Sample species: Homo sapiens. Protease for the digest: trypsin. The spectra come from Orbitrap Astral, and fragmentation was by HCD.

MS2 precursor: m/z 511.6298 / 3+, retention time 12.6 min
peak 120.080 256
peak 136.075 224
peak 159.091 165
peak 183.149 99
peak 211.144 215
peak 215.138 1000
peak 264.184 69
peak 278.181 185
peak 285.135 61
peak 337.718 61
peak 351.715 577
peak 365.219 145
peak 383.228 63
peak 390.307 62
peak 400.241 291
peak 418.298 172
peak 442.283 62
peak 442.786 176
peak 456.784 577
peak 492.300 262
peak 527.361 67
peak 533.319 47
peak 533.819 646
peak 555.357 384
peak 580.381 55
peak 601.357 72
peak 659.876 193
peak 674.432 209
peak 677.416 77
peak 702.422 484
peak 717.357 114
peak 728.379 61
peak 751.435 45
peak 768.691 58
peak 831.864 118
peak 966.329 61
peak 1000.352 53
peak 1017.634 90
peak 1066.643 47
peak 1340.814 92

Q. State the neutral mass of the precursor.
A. Neutral mass = 3 × (m/z − 1.00728) = 1531.868 Da.

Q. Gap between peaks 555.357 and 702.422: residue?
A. The peaks are 147.065 apart, matching phenylalanine (F) with residue mass 147.068.

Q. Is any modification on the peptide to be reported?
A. Yes, namely a TMTpro tag on the N-terminus.

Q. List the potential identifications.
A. {"[+304.2071]-IHFPLATYAPV": "confident, 99%"}

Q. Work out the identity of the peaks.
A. 215.138 = y2 +PV, 418.298 = b1 +[+304.2071]-I, 555.357 = b2 +H, 278.181 = b2^2, 702.422 = b3 +F, 351.715 = b3^2, 400.241 = b4^2 +P, 456.784 = b5^2 +L, 492.300 = b6^2 +A, 659.876 = b9^2 +TYA, 1066.643 = b7-H2O, 533.819 = b7-H2O^2, 390.307 = a1, 527.361 = a2, 674.432 = a3, 183.149 = internal PL-CO, 211.144 = internal PL, 285.135 = internal HF, 383.228 = internal PLAT, 120.080 = F immonium, 136.075 = Y immonium

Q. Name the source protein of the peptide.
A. Tubulin alpha-1A chain (TUBA1A, Q71U36), residues 265 to 275; it is shared, with other genes numbering 5.

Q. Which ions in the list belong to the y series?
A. y2.

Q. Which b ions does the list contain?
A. b1, b2, b3, b4, b5, b6 and b9.